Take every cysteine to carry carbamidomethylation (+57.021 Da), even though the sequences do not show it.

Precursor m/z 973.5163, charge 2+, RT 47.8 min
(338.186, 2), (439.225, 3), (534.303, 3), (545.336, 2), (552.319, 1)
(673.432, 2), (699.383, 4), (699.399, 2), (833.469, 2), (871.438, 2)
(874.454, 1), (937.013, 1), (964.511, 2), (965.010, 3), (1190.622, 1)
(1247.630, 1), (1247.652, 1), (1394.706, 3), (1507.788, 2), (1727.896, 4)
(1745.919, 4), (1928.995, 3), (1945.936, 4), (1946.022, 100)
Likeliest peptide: SLHTLFGDELCKVASLR (prob. 99%)
PTMs: only the fixed ones | Calculated mass: 1945.0091 Da | Precursor mass error: +4.6 ppm | Matched intensity: 92% | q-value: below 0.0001 | Protein's organism: Bos taurus | Neutral mass: 1945.018 Da
Peak identities: p at 1946.022; y15 at 1745.919; b6 at 699.383; y15-H2O at 1727.896; b4 at 439.225; b5-H2O at 534.303; y12 at 1394.706; p-NH3^2 at 965.010; y7 at 833.469; b8 at 871.438; p-H2O^2 at 964.511; y6 at 673.432; y5 at 545.336; b3 at 338.186; y13 at 1507.788; b5 at 552.319; y11 at 1247.652; y10 at 1190.622

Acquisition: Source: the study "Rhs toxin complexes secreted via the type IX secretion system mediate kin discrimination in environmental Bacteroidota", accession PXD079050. Taxonomy: Chryseobacterium nematophagum. Conditions of this sample: material: culture supernatant (secreted proteins); time: overnight culture; extract: TCA precipitation. The digesting enzyme was trypsin. These spectra were measured on timsTOF HT.